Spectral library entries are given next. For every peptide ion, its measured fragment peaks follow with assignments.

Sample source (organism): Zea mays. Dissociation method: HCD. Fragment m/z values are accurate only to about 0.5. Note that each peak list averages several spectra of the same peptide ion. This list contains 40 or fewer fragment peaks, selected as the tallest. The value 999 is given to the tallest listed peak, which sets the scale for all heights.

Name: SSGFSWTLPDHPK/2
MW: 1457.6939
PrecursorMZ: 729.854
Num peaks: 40
129.3 298
130.1 140
135.9 191
137.4 146
147.1 161 a2 or y1
157.1 147 b2-H2O
159.2 174 imm(W)
175.1 180 b2
177.1 147
184.2 133
212.2 191
214.2 299 b3-H2O
215.1 124
232.2 168 b3
235.2 199
244.2 415 y2
246.2 116
274.1 140
325.3 112
350.2 297
351.2 306 a4
360.2 112
381.4 267 y3
466.3 123 b5
593.4 999 y5
594.4 368 y5+i
706.5 346 y6
707.5 181 y6+i
807.5 548 y7
808.5 364 y7+i
837.5 113
845.5 223
846.6 118
916.6 229
917.5 199
993.6 360 y8
994.6 260 y8+i
1029.6 120
1080.6 369 y9
1081.6 412
Reliability: near certain, 99%

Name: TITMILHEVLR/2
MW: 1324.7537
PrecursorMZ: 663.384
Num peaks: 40
129.3 75
136.0 94
142.1 59
143.1 64
157.2 80 y1-H2O
175.1 188 y1
187.2 999 a2
205.1 95
215.2 370 b2
233.1 156
288.2 60
298.2 195 b3-H2O
316.2 313 b3
327.3 113 y5²⁺
383.9 116 y6²⁺
387.3 112 y3
411.3 55
429.3 158 b4-H2O
440.5 97 y7²⁺
447.3 89 b4
506.1 101 y8²⁺
516.4 209 y4
517.3 76 y4+i
542.4 59 b5-H2O
547.6 55 y9-H2O²⁺
553.4 65
556.5 376 y9²⁺
560.5 55 b5
612.8 66 y10²⁺
653.5 632 y5
654.6 202
766.6 812 y6
767.5 147 y6+i
879.6 491 y7
880.6 137 y7+i
972.6 54
1010.7 278 y8
1011.7 102 y8+i
1111.7 789 y9
1112.7 323 y9+i
Reliability: near certain, 99%

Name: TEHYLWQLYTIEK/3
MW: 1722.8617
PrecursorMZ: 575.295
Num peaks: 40
129.5 172
130.2 236
136.1 481 imm(Y)
147.2 169 y1
159.2 746 imm(W)
175.2 366
187.2 344
258.2 275 y2-H2O
276.2 304 y2
277.2 154
301.3 308
360.3 200
368.3 378 b3
389.3 222 y3
401.9 176
432.8 179
471.3 168
489.4 182
490.4 432 y4
504.3 243
531.4 425 b4
566.8 646
601.4 999
602.4 181
616.4 186 a5
644.4 593 b5
645.4 156 b5+i
653.5 615 y5
654.4 220 y5+i
748.5 350
766.5 613 y6
767.5 227 y6+i
779.6 191
830.5 249 b6
864.5 371
876.7 184
877.6 292 y7-NH3
958.5 191 b7
977.6 174
993.7 172
Reliability: near certain, 99%

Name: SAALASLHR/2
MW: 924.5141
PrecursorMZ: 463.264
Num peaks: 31
159.2 999 b2
166.2 14
185.2 377
230.2 836 b3
235.2 18
254.2 35
278.2 33
280.2 10
294.3 36 y2-H2O
301.2 41
315.3 68 a4
375.4 19
381.3 31
425.3 157 y3
426.3 42 y3+i
477.4 13
512.4 779 y4
522.4 24
566.4 146 y5-NH3
567.4 42 y5-NH3+i
582.7 13
584.4 369
585.4 18
679.5 47 y6-NH3
696.5 680 y6
697.5 179 y6+i
707.5 25
749.5 29 y7-H2O
750.5 49 y7-NH3
767.5 632 y7
768.5 190 y7+i
Reliability: near certain, 98%